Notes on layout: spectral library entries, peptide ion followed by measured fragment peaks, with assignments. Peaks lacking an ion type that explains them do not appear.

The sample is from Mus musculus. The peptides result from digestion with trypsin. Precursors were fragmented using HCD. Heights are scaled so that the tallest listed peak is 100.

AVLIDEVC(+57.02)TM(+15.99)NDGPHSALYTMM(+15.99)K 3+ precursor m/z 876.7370
110.072 8 H immonium
129.103 21 y1-H2O
130.087 9 y1-NH3
136.076 12 Y immonium
143.118 58 a2
147.113 17 y1
171.113 100 b2
199.181 40 int(LI-CO)
201.124 5 int(ID-CO)
217.082 13 int(DE-CO)
227.176 15 int(LI)
229.119 14 int(ID)
230.151 5 y2-CH4SO
245.077 20 int(DE)
284.197 98 b3
294.148 14 y2
342.203 14 int(LID)
344.145 12 int(DEV)
358.161 10 int(IDE)
397.281 9 b4
425.189 11 y3
462.240 8 y4-CH4SO
526.237 14 y4
625.303 5 y5-CH4SO
626.298 8 y11(2+)
689.301 13 y5
802.385 8 y6
832.875 10 y15-CH4SO(2+)
864.873 21 y15(2+)
873.422 8 y7
912.890 16 y16-CH4SO(2+)
936.380 12 y16-NH3(2+)
944.890 21 y16(2+)
960.453 11 y8
962.423 12 y17-CH4SO(2+)
994.420 11 y17(2+)
1084.460 33 y19-CH4SO(2+)
1116.457 11 y19(2+)
1116.960 20 y19(2+) iso1
1187.586 8 y11-CH4SO
1251.587 21 y11
1366.616 5 y12
Confidence in the match: 0.95

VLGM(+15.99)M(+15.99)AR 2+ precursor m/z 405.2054
175.119 10 y1
185.165 100 a2
213.160 17 b2
246.156 5 y2
323.670 3 y6-CH4SO(2+)
355.669 11 y6(2+)
393.191 5 y3
533.250 97 y5-CH4SO
597.249 74 y5
646.334 22 y6-CH4SO
710.331 12 y6
Confidence in the match: 0.99